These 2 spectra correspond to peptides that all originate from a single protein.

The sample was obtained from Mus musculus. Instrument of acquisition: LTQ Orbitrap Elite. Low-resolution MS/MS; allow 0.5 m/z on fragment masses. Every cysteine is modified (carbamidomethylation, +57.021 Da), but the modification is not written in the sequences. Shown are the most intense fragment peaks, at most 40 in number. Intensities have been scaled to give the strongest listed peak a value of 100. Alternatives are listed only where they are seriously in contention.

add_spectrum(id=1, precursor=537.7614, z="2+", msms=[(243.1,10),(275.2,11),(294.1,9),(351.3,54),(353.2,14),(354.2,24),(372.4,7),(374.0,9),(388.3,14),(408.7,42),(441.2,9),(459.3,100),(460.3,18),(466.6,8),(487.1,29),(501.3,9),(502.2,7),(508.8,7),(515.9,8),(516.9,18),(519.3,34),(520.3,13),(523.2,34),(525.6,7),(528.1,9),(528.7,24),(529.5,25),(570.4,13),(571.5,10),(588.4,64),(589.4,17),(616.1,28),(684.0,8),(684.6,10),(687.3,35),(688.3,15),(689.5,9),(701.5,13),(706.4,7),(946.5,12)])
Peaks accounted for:
275.2 y(2)
388.3 y(3)
459.3 y(4)
588.4 y(5)
701.5 y(6)
351.3 y(6)++
408.7 y(7)++
466.6 y(8)++
374.0 b(3)
487.1 b(4)
616.1 b(5)
687.3 b(6)
570.4 y(5)-H2O
528.7 precursor-H2O++
460.3 y(4) M+1
589.4 y(5) M+1
688.3 b(6) M+1
Hits:
1. [Ammonia-loss]-CDDLEALKK: confident

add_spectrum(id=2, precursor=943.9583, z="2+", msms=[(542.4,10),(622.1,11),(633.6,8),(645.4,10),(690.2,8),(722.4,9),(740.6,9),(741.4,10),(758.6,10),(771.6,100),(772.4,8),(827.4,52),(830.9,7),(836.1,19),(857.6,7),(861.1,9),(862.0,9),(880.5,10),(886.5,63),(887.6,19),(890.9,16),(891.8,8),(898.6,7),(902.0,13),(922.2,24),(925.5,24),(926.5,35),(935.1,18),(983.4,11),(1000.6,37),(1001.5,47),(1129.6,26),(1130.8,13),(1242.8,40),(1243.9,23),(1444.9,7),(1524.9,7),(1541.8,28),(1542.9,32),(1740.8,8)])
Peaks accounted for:
633.6 y(6)
886.5 y(8)
1000.6 y(9)
1129.6 y(10)
1242.8 y(11)
622.1 y(11)++
1444.9 y(13)
1541.8 y(14)
771.6 y(14)++
645.4 b(6)
758.6 b(7)
1001.5 b(9)
1740.8 b(16)
1524.9 y(14)-NH3
740.6 b(7)-H2O
741.4 b(7)-NH3
983.4 b(9)-H2O
935.1 precursor-H2O++
887.6 y(8) M+1
1130.8 y(10) M+1
1243.9 y(11) M+1
1542.9 y(14) M+1
Hits:
1. GCQPSDIENPRGSQTIK: confident

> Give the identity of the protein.
Integrin beta-1 (Itgb1, P09055).

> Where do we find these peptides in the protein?
CDDLEALKK (64-72), GCQPSDIENPRGSQTIK (74-90).

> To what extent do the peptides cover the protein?
Together they cover 26 out of 798 residues (3%).